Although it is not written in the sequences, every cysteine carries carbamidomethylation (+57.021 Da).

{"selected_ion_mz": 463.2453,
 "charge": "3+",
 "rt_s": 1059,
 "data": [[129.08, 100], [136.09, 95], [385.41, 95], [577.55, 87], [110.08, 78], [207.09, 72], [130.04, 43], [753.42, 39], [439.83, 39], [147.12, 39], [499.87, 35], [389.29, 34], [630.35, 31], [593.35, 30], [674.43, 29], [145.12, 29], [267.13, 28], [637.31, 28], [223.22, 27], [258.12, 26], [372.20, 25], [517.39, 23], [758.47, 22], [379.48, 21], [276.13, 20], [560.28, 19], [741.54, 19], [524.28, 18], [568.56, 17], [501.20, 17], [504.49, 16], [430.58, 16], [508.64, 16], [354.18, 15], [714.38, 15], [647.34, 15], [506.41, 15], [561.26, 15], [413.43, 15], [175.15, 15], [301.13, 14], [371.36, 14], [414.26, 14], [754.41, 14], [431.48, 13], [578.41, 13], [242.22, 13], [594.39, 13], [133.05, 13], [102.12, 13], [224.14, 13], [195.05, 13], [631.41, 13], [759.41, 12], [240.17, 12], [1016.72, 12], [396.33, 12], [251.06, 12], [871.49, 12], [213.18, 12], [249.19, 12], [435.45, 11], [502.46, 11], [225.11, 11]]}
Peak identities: 147.12 is y1, 276.13 is y2, 389.29 is y3, 517.39 is y4, 758.47 is y6, 1016.72 is y8, 577.55 is y9++, 385.41 is y9+++, 439.83 is y10+++, 372.20 is b3, 501.20 is b4, 871.49 is b7, 129.08 is y1-H2O, 354.18 is b3-H2O, 207.09 is a2, 630.35 is y5 or b5, 110.08 is immonium H, 136.09 is immonium Y, 759.41 is y6 isotope
ID: AYHEEQIKLEK 99%
Modifications: none
Elemental formula: C62H98N16O20
Theoretical neutral mass: 1386.7143 Da
Intensity explained: 51%
Bonds covered: 9 of 10
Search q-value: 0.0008
Protein: Myosin light chain 3, related protein (TGME49_250840, S8EP93)
Location: 522-532
Order not fixed by the main ion series: Q6-I7

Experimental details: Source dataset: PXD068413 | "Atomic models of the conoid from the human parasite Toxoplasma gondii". Species: Toxoplasma gondii. Protease used: trypsin. The peptides were measured on Orbitrap Eclipse. MS2 resolution: low (0.5 m/z tolerance).